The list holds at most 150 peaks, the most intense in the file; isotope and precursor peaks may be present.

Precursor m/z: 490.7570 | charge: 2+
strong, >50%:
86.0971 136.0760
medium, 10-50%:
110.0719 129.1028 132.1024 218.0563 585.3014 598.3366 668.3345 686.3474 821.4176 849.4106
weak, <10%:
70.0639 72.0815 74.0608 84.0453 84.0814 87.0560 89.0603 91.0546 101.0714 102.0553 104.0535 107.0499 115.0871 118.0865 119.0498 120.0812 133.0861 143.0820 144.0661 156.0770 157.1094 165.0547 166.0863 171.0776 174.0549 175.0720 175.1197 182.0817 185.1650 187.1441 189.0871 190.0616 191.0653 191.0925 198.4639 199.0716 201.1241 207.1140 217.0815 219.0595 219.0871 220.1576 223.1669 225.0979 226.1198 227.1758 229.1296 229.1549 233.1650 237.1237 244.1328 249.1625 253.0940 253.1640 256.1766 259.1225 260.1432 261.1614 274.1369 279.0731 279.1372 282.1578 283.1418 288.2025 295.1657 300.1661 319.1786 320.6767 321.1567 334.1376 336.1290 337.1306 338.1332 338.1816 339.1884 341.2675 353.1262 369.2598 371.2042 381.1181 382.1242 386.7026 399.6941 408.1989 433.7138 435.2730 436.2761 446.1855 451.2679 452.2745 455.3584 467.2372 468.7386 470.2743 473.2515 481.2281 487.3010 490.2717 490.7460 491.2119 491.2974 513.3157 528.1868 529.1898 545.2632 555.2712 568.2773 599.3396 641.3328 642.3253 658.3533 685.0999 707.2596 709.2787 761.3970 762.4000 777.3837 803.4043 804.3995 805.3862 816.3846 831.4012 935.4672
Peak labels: 72.08 (imm. V) | 74.06 (imm. T) | 86.10 (imm. L/I) | 132.10 (y1) | 136.08 (imm. Y) | 189.09 (int. DT-CO) | 199.07 (int. DT-H2O) | 217.08 (int. DT) | 256.18 (b2) | 295.17 (y2) | 371.20 (b3) | 470.27 (b4) | 568.28 (b5-NH3) | 585.30 (b5) | 658.35 (a6) | 668.33 (b6-H2O) | 686.35 (b6) | 821.42 (a7) | 831.40 (b7-H2O) | 849.41 (b7)
Proposed peptide: RVDVDTYL
How sure: high
Monoisotopic mass: 979.4975 Da; Precursor mass error: +2.0 ppm; Explained intensity: 60%; Backbone bonds with an ion: 6 of 7; Protein's organism: Homo sapiens

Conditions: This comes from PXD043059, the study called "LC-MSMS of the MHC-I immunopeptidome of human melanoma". This sample is of Homo sapiens origin. Conditions of this sample: extract: MHC class I immunoprecipitated peptides. Protease digestion: not performed. Source instrument: orbitrap.